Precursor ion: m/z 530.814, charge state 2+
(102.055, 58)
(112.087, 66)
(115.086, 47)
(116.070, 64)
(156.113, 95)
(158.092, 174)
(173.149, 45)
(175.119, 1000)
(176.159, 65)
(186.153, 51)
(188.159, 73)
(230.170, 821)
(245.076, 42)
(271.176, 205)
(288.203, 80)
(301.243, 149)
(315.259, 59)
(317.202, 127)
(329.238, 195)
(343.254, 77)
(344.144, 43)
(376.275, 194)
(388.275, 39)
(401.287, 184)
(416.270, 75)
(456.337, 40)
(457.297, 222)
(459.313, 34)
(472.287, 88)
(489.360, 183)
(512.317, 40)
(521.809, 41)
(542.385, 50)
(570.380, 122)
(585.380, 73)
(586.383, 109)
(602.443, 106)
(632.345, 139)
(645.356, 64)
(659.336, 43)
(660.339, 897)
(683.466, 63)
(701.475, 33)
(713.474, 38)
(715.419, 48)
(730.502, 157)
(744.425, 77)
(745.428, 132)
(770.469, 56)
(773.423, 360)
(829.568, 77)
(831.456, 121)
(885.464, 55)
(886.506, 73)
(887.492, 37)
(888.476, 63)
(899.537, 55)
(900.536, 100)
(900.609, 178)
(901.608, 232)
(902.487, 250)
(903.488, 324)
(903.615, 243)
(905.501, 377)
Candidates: {"[+229.1629]-SVDEILR": "95%"}
Precursor neutral mass: 1059.613 Da; Order not shown by the fragments: D3-E4
Annotated peaks: 175.12 = y1; 660.34 = b4; 230.17 = intact tag; 773.42 = b5; 271.18 = y2-NH3; 401.29 = y3; 158.09 = y1-NH3; 632.35 = a4; 745.43 = a5; 317.20 = b1; 288.20 = y2; 744.43 = y6; 416.27 = b2; 886.51 = b6; 112.09 = immonium R-NH3; 645.36 = y5; 102.06 = immonium E; 344.14 = internal-VDE; 521.81 = precursor-H2O²⁺; 512.32 = y4-H2O; 388.28 = a2

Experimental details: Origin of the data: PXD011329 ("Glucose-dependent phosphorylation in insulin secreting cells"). Origin (species): Rattus norvegicus. Sample details: strain: INS-1E; material: cell lysate; medium: Krebs-Ringer bicarbonate HEPES buffer; multiplexed conditions: high glucose 16.7 mM and low glucose 2.5 mM at 5, 30 and 60 min. The peptides result from digestion with trypsin. The data come from LTQ Orbitrap Elite.